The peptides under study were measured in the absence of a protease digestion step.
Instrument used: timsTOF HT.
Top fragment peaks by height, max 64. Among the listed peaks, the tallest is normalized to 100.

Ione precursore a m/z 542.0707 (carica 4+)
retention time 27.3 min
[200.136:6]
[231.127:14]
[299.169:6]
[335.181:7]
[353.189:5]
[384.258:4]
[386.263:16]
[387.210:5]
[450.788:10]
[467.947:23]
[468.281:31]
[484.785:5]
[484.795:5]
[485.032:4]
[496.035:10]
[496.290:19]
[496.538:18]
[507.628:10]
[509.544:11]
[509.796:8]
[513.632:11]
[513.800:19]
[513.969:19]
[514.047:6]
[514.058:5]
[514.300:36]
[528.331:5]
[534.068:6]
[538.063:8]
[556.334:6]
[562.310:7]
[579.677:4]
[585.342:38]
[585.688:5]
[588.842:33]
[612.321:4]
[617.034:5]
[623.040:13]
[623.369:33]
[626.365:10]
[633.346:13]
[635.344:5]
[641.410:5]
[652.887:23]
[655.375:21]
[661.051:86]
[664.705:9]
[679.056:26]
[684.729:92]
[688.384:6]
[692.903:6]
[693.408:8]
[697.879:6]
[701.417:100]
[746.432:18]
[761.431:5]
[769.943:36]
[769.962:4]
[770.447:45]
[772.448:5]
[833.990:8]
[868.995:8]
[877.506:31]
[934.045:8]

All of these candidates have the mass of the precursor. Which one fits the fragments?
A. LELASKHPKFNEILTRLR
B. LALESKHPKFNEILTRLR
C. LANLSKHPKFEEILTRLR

C fits best. b and y ions matched in the spectrum: 5 for A, 6 for B and 19 for C.

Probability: 99%
Matched peaks: b(3) 299.169 | y(6)(2+) 386.263 | y(7)(2+) 450.788 | y(11)(3+) 467.947 | y(11)(3+)+i 468.281 | y(12)(3+) 513.632 | y(17)(4+) 513.800 | y(12)(3+)+i 513.969 | y(17)(4+)+i 514.047 | y(4)-NH3 528.331 | y(13)(3+) 556.334 | y(14)(3+) 585.342 | y(9)(2+) 588.842 | y(15)(3+) 623.040 | b(11)(2+) 633.346 | y(5)-NH3 641.410 | y(10)(2+) 652.887 | y(16)(3+) 661.051 | y(17)(3+) 684.729 | y(11)-NH3(2+) 692.903 | y(11)-NH3(2+)+i 693.408 | b(12)(2+) 697.879 | y(11)(2+) 701.417 | b(7)-H2O 746.432 | y(12)-NH3(2+) 761.431 | y(12)(2+) 769.943 | y(12)(2+)+i 770.447 | y(13)(2+) 833.990 | y(14)-NH3(2+) 868.995 | y(14)(2+) 877.506 | y(15)(2+) 934.045